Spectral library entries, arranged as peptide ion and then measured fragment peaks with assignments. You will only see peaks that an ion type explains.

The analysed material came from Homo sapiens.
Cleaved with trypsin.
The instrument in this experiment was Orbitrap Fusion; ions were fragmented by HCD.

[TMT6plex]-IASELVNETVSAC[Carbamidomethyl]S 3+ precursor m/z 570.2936
(102.055,7%) imm E
(106.050,16%) y1
(133.043,30%) imm C(cam)
(201.124,4%) TV internal
(214.118,4%) VN internal
(216.098,4%) NE-28 internal
(226.082,8%) NE-18 internal
(230.170,13%) tag ion
(244.093,14%) NE internal
(248.070,6%) y2-18
(266.080,22%) y2
(319.107,4%) y3-18
(327.130,15%) NET-18 internal
(343.254,5%) b1
(345.140,5%) NET internal
(414.292,8%) b2
(473.330,4%) a3
(501.323,7%) b3
(602.373,6%) a4
(612.356,6%) b4-18
(630.366,77%) b4
(715.456,5%) a5
(725.440,4%) b5-18
(743.451,100%) b5
(842.519,50%) b6
(956.563,10%) b7
(1085.606,7%) b8
(1168.634,8%) b9-18
Estimated confidence: firm, 99%

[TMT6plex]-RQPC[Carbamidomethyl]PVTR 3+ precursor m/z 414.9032
(158.092,8%) y1-17
(175.119,32%) y1
(193.639,7%) b1^2+
(230.170,100%) tag ion
(249.155,9%) b2-17^2+
(257.669,7%) b2^2+
(259.140,8%) y2-17
(276.166,7%) y2
(375.234,9%) y3
(386.210,25%) b4^2+
(386.271,11%) b1
(434.737,10%) b5^2+
(455.259,7%) y4-17
(472.288,79%) y4
(484.271,12%) b6^2+
(497.303,58%) b2-17
(632.319,9%) y5
(729.372,23%) y6
Estimated confidence: firm, 99%